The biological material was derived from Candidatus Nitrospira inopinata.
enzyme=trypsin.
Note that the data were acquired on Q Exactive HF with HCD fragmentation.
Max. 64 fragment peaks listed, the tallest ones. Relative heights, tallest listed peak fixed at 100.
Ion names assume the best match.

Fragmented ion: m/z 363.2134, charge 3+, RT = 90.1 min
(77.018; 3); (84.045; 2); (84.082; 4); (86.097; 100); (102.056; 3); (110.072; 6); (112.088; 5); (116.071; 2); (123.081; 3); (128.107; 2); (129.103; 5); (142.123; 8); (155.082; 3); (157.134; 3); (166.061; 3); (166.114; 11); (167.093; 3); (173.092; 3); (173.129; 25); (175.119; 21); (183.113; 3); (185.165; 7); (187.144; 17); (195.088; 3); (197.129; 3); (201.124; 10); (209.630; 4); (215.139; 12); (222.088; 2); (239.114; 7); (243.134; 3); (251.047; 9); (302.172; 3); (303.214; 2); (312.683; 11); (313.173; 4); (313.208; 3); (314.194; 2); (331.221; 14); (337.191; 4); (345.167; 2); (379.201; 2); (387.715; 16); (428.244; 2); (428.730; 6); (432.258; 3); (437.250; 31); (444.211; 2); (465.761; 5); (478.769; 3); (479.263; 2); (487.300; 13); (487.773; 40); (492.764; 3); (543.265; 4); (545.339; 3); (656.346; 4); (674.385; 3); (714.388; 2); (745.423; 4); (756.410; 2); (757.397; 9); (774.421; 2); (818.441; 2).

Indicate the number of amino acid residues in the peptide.
Residue count: 9.

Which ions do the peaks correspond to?
86.097 -> imm. L/I, 112.088 -> imm. R-NH3, 166.114 -> y2^2, 173.129 -> internal TV-CO, 175.119 -> y1, 183.113 -> internal TV-H2O, 187.144 -> a2, 197.129 -> b2-H2O, 201.124 -> internal TV, 215.139 -> b2, 302.172 -> internal TVT, 313.208 -> y2-H2O, 314.194 -> y2-NH3, 331.221 -> y2, 337.191 -> y5^2, 379.201 -> y6-NH3^2, 387.715 -> y6^2, 437.250 -> y7^2, 444.211 -> internal TLND, 478.769 -> y8-H2O^2, 479.263 -> y8-NH3^2, 487.773 -> y8^2, 543.265 -> y4-NH3, 656.346 -> y5-NH3, 756.410 -> y6-H2O, 774.421 -> y6

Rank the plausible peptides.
{"ITVTLNDRR": "confident, 99%"}